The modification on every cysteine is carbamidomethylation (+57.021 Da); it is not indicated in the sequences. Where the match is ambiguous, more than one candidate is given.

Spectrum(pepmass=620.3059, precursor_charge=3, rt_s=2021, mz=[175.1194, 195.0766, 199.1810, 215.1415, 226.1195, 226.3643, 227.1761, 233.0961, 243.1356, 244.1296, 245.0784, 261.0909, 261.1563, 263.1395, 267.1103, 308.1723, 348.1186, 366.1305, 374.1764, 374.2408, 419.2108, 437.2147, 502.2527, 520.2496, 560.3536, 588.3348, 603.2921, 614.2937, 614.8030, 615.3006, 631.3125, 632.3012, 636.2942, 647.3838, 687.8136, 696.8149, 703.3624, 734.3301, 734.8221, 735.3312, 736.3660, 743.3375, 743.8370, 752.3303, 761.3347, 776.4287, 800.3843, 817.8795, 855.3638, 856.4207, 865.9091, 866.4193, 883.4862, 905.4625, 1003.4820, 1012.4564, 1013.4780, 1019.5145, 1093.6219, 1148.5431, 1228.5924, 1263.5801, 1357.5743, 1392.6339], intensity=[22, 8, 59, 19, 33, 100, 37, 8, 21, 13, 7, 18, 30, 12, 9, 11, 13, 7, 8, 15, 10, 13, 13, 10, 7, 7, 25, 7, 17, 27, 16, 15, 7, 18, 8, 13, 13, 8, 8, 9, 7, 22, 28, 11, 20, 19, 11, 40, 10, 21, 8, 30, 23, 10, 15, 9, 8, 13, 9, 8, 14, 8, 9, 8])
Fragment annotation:
261.1563 y2
374.2408 y3
588.3348 y5
703.3624 y6
866.4193 y7
1003.4820 y8
502.2527 y8++
1228.5924 y10
614.8030 y10++
800.3843 y13++
865.9091 y14++
631.3125 b5
856.4207 b7
636.2942 b10++
743.3375 b12++
244.1296 y2-NH3
734.3301 b12-H2O++
734.8221 b12-NH3++
614.2937 p-H2O+++
374.1764 int MEL
743.8370 b12++ 13C
What it could be:
- KMELEPQHYDVDINK: high
Formula: C81H127N21O27S
Calculated monoisotopic mass: 1857.8931 Da
Error: +1.5 ppm
Explained intensity: 29%
Bond coverage: 9 of 14
Species: Homo sapiens
Neutral mass: 1857.896 Da
Stretches of unproven order: E3-E5, P6-Q7, V11-D12, N14-K15

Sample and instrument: The sample is from Homo sapiens. Sample conditions: strain: MCF7; material: cells; extract: pan-14-3-3 immunoprecipitation. Enzyme: trypsin. MS instrument: Orbitrap Exploris 480 | fragmentation: HCD.